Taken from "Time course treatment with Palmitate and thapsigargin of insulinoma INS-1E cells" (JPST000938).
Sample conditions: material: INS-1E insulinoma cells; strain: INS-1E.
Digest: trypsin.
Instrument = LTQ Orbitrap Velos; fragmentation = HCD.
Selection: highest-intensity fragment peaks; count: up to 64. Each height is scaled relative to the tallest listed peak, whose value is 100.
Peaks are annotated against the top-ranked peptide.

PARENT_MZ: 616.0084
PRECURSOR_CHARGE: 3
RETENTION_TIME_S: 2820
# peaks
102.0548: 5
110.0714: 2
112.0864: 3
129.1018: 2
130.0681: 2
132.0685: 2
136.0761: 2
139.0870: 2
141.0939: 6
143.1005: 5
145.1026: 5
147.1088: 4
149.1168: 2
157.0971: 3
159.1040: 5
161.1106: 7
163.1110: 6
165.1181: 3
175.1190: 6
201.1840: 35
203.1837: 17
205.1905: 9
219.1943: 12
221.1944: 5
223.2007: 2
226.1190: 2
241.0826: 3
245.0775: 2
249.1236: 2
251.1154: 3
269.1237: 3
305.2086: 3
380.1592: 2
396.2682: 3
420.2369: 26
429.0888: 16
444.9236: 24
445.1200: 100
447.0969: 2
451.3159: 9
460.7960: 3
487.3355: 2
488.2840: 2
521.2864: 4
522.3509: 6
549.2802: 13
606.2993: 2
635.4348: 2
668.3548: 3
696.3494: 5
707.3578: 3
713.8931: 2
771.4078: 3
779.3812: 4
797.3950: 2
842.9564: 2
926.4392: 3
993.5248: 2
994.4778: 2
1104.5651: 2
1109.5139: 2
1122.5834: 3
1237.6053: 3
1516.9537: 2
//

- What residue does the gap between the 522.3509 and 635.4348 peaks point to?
  The residue matching the gap of 113.0839 is leucine or isoleucine (L/I), residue mass 113.0841.

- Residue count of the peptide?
  It contains 10 residues.

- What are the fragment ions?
  102.05 immonium E; 112.09 immonium R-NH3; 305.21 tag ion; 396.27 y4^2+; 420.24 b1; 451.32 y1; 460.80 y5^2+; 521.29 a2; 522.35 y2; 549.28 b2; 606.30 b7^2+; 635.43 y3; 668.35 a3; 696.35 b3; 713.89 y9^2+; 779.38 b4-H2O; 797.40 b4; 926.44 b5

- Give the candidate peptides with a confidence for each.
  #1 [+304.2054]-DEFTEERLAK[+304.2054]	confident

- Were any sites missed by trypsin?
  1 skipped, after R7.